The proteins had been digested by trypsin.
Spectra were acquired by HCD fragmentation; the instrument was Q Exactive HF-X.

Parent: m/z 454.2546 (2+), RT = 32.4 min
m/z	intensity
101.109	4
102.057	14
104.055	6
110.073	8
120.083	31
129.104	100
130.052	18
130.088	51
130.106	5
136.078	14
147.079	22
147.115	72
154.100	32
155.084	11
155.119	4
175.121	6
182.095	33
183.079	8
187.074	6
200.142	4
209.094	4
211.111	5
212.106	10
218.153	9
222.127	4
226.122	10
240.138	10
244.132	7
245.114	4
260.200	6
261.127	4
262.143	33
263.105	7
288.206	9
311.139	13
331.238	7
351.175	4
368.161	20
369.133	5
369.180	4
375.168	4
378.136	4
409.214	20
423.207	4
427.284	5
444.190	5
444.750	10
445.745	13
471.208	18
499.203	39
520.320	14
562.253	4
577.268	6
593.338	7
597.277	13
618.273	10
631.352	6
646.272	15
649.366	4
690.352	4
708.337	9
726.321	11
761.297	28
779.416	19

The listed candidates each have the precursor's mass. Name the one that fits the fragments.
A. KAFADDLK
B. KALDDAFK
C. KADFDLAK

Option C: KADFDLAK.

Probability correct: 98%
Labelled peaks: 101.109 = a1; 120.083 = imm(F); 129.104 = y1-H2O; 130.088 = y1-NH3; 130.106 = y1-H2O iso1; 147.115 = y1; 200.142 = b2; 218.153 = y2; 331.238 = y3; 378.136 = DFD internal; 445.745 = precursor-NH3²⁺; 577.268 = b5; 593.338 = y5; 690.352 = b6